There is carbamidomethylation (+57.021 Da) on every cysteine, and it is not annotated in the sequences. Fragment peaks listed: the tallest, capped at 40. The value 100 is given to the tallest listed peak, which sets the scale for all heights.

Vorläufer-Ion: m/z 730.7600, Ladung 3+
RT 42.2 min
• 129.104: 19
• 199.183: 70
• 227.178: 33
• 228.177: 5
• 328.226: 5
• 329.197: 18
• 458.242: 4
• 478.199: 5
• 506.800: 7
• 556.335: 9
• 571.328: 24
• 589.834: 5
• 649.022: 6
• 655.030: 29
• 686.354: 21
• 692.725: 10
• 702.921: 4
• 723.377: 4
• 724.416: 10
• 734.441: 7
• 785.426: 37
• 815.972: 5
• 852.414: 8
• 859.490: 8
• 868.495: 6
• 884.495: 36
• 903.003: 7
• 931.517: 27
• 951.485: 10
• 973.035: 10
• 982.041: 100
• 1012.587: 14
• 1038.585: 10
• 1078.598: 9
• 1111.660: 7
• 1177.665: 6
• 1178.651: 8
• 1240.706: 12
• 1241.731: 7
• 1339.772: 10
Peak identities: 227.178: b2+ +LL, 328.226: b3+ +T, 1078.598: b10+, 1177.665: b11+ +V, 931.517: b9-H2O+, 199.183: a2+
Peptide candidates:
- LLTGSSYKVEVKIKPSTLQV | high, 90%
Modifications: none | Calculated monoisotopic mass: 2189.2671 Da | Precursor mass error: -4.1 ppm | Share of listed intensity explained: 24% | Cleavages seen: 4 of 19 | Protein: CB1 cannabinoid receptor-interacting protein 1 (CNRIP1, Q96F85) | Protein's organism: Homo sapiens

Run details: The origin of the sample is Homo sapiens. The spectra were recorded with HCD fragmentation.